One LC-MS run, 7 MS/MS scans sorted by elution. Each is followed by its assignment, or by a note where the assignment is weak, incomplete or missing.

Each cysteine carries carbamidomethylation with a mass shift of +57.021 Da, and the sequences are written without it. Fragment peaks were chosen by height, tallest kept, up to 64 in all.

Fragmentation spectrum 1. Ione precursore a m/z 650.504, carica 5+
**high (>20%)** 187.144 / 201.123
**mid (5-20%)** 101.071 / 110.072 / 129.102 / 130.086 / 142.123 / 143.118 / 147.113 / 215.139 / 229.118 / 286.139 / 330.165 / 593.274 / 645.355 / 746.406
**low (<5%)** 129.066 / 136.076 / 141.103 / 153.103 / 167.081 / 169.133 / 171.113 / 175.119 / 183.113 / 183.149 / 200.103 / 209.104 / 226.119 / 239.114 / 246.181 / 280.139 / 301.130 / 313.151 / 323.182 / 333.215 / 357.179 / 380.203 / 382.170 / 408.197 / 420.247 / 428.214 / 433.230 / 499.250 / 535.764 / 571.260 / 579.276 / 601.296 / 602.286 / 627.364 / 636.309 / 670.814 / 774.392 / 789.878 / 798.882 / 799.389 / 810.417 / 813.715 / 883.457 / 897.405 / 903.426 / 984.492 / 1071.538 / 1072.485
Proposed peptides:
* TIDLGAAAHYTGDKAS[Phospho]PDQNASTHTPQSSVK - 70%
* TIDLGAAAHYT[Phospho]GDKASPDQNASTHTPQSSVK - 10%
* TIDLGAAAHY[Phospho]TGDKASPDQNASTHTPQSSVK - 10%
The peaks do not settle the modification site.
Peaks accounted for (best match): 147.11: y1 | 246.18: y2 | 333.22: y3 | 420.25: y4 | 645.36: y6 | 323.18: y6(2+) | 746.41: y7 | 883.46: y8 | 1071.54: y10 | 798.88: y15(2+) | 215.14: b2 | 330.17: b3 | 129.10: y1-H2O | 130.09: y1-NH3 | 433.23: y8-H2O(2+) | 789.88: y15-H2O(2+) | 187.14: a2 | 129.07: int(GA) | 143.12: int(LG-CO) | 171.11: int(LG) | 200.10: int(GAA) | 201.12: int(ID-CO) | 209.10: int(AH) | 226.12: int(PQ) | 229.12: int(ID) | 239.11: int(TH) | 280.14: int(AAH) | 286.14: int(DLG) | 301.13: int(HY) | 313.15: int(PQS) | 357.18: int(DLGA) | 499.25: int(PQSSV) | 101.07: imm Q | 110.07: imm H | 136.08: imm Y | 799.39: y15(2+) iso1

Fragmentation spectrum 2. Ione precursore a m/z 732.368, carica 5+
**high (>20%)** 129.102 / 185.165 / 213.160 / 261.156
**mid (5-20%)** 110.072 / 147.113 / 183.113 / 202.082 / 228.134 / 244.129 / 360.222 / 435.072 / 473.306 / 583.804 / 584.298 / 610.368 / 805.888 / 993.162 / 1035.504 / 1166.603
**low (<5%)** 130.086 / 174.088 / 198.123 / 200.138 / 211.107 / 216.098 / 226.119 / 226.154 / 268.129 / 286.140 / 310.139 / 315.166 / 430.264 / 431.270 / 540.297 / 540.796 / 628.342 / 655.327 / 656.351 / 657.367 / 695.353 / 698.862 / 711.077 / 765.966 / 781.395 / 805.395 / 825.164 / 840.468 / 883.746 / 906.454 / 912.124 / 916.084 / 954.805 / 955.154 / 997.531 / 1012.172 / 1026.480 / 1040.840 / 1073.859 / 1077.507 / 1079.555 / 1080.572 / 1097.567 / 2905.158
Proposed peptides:
* LVINSGNGAVEDRKPSGLNGEASKS[Phospho]QEMVHLVNK - 85%
* none of these - 15%
Peaks accounted for: 147.11: y1 | 261.16: y2 | 360.22: y3 | 473.31: y4 | 610.37: y5 | 840.47: y7 | 1097.57: y9 | 655.33: y17(3+) | 213.16: b2 | 129.10: y1-H2O | 130.09: y1-NH3 | 244.13: y2-NH3 | 1079.56: y9-H2O | 540.30: y9-H2O(2+) | 1166.60: y10-H3PO4 | 583.80: y10-H3PO4(2+) | 185.17: a2 | 174.09: int(NS-CO) | 200.14: int(IN-CO) | 202.08: int(NS) | 226.15: int(KP) | 228.13: int(IN) | 315.17: int(INS) | 110.07: imm H | 540.80: y9-H2O(2+) iso1

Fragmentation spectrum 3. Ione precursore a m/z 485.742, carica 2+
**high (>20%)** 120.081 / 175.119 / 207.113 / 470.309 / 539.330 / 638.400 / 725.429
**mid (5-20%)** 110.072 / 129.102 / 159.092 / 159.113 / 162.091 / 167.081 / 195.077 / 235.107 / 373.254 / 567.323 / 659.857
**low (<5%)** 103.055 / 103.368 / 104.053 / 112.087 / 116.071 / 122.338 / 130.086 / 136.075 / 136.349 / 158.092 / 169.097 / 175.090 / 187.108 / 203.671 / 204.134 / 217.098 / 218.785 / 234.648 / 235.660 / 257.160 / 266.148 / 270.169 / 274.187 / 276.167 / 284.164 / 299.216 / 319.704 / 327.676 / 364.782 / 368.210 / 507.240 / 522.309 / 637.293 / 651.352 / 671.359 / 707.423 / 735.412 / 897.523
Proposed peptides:
* FSVS[Phospho]PVVR - 99%
Peaks accounted for: 175.12: y1 | 274.19: y2 | 373.25: y3 | 470.31: y4 | 235.66: y4(2+) | 235.11: b2 | 158.09: y1-NH3 | 257.16: y2-NH3 | 539.33: y5-H3PO4 | 270.17: y5-H3PO4(2+) | 638.40: y6-H3PO4 | 319.70: y6-H3PO4(2+) | 725.43: y7-H3PO4 | 217.10: b2-H2O | 207.11: a2 | 159.11: int(SV-CO) | 169.10: int(SV-H2O) | 187.11: int(SV) | 112.09: imm R-NH3 | 120.08: imm F

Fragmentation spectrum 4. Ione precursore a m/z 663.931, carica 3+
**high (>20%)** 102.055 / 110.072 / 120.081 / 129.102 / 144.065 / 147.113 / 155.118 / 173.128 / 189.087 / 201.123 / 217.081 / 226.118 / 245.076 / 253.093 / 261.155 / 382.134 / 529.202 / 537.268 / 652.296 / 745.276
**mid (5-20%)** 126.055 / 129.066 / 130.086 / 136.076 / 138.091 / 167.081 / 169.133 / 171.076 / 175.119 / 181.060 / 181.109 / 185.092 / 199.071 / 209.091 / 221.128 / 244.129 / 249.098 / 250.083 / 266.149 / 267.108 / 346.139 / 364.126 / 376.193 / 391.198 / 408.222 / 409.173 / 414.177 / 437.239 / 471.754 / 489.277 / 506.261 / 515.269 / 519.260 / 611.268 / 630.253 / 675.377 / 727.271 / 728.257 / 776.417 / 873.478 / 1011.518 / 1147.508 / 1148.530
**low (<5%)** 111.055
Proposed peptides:
* DTFEHDPSES[Phospho]IDEFNK - 60%
* DTFEHDPS[Phospho]ESIDEFNK - 40%
The peaks do not settle the modification site.
Peaks accounted for (best match): 147.11: y1 | 261.16: y2 | 408.22: y3 | 537.27: y4 | 652.30: y5 | 217.08: b2 | 630.25: b5 | 745.28: b6 | 727.27: b12(2+) | 129.10: y1-H2O | 130.09: y1-NH3 | 244.13: y2-NH3 | 391.20: y3-NH3 | 519.26: y4-H2O | 1147.51: y10-H3PO4 | 199.07: b2-H2O | 346.14: b3-H2O | 189.09: a2 | 364.13: int(EHD-H2O) | 382.13: int(EHD) | 414.18: int(FEH) | 529.20: int(FEHD) | 102.06: imm E | 110.07: imm H | 120.08: imm F

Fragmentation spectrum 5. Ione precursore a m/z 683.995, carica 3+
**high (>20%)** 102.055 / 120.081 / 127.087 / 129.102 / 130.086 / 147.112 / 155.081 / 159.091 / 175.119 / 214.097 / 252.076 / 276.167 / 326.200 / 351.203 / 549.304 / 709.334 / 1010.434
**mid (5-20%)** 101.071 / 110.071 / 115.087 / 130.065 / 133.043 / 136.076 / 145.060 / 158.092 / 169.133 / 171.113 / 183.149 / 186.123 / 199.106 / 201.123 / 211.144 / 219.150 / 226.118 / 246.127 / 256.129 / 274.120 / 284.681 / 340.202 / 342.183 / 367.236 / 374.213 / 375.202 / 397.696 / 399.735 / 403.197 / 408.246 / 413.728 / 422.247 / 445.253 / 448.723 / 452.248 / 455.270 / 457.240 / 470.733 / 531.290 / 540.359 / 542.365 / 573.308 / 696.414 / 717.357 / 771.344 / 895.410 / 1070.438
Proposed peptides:
* TKRS[Phospho]IQFVDWCPTGFK - 75%
* T[Phospho]KRSIQFVDWCPTGFK - 25%
The peaks do not settle the modification site.
Peaks accounted for (best match): 147.11: y1 | 351.20: y3 | 452.25: y4 | 549.30: y5 | 709.33: y6 | 895.41: y7 | 1010.43: y8 | 397.70: b6(2+) | 129.10: y1-H2O | 130.09: y1-NH3 | 531.29: y5-H2O | 455.27: b4-H3PO4 | 284.68: b5-H3PO4(2+) | 696.41: b6-H3PO4 | 422.25: b7-H3PO4(2+) | 171.11: int(PT-CO) | 199.11: int(PT) | 256.13: int(PTG) | 375.20: int(QFV) | 403.20: int(PTGF) | 101.07: imm Q | 120.08: imm F | 133.04: imm C(cam) | 159.09: imm W

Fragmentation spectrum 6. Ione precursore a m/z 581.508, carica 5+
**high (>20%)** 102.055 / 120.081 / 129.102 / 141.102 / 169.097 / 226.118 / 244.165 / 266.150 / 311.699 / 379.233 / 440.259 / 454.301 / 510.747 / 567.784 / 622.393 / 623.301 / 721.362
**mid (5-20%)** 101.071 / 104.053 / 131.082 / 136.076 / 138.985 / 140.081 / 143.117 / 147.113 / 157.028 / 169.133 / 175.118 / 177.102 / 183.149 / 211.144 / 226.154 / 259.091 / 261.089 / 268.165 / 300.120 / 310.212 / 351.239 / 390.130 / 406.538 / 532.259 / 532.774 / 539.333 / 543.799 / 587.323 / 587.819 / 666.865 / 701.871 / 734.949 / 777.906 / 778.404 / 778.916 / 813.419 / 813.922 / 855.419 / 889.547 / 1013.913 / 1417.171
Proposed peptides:
* AVTKRS[Phospho]PEAPQPVIAMEEPAVPAPLPK - 75%
* AVT[Phospho]KRSPEAPQPVIAMEEPAVPAPLPK - 10%
The peaks do not settle the modification site.
Peaks accounted for (best match): 147.11: y1 | 244.17: y2 | 454.30: y4 | 622.39: y6 | 311.70: y6(2+) | 889.55: y9 | 510.75: b9(2+) | 623.30: b11(2+) | 721.36: b13(2+) | 777.91: b14(2+) | 813.42: b15(2+) | 129.10: y1-H2O | 226.15: y2-H2O | 539.33: b5-NH3 | 143.12: a2 | 141.10: int(AP-CO) | 169.10: int(AP) | 183.15: int(PL-CO) | 211.14: int(PL) | 226.12: int(PQ) | 259.09: int(EE) | 261.09: int(ME) | 266.15: int(PAP) | 268.17: int(PAV) | 310.21: int(PVI) | 379.23: int(PAPL) | 390.13: int(MEE) | 101.07: imm Q | 102.06: imm E | 104.05: imm M | 778.40: b14(2+) iso1 | 813.92: b15(2+) iso1

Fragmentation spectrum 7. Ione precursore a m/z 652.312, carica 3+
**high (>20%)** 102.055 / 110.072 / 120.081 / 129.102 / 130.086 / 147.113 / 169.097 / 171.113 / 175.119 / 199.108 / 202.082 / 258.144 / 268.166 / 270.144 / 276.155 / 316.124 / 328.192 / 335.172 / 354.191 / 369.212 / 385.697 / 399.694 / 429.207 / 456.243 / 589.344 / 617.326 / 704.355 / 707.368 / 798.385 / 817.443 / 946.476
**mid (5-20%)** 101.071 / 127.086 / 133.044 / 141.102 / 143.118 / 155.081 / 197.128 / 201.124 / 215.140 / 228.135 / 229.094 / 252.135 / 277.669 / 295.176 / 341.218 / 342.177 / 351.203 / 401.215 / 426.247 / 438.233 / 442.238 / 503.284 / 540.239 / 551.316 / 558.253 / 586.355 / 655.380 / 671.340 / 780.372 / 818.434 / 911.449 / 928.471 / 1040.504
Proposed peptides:
* TPAVSIS[Phospho]CLELSNNLEK - 90%
* TPAVS[Phospho]ISCLELSNNLEK - 10%
The peaks do not settle the modification site.
Peaks accounted for (best match): 147.11: y1 | 276.16: y2 | 503.28: y4 | 617.33: y5 | 704.36: y6 | 817.44: y7 | 946.48: y8 | 199.11: b2 | 270.14: b3 | 369.21: b4 | 456.24: b5 | 129.10: y1-H2O | 130.09: y1-NH3 | 258.14: y2-H2O | 928.47: y8-H2O | 252.14: b3-H2O | 351.20: b4-H2O | 438.23: b5-H2O | 551.32: b6-H2O | 798.39: b8-H3PO4 | 1040.50: b10-H3PO4 | 171.11: a2 | 341.22: a4 | 268.17: int(PAV) | 316.12: int(SNN) | 342.18: int(NNL) | 429.21: int(LSNN) | 102.06: imm E | 133.04: imm C(cam)

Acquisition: Organism: Homo sapiens. Sample details: health: multiple myeloma; strain: MM.1S; extract: phosphopeptide enrichment (Fe3+-IMAC). Enzymatic digestion was performed using trypsin. Fragmentation was carried out by HCD, with Q Exactive Plus as the instrument.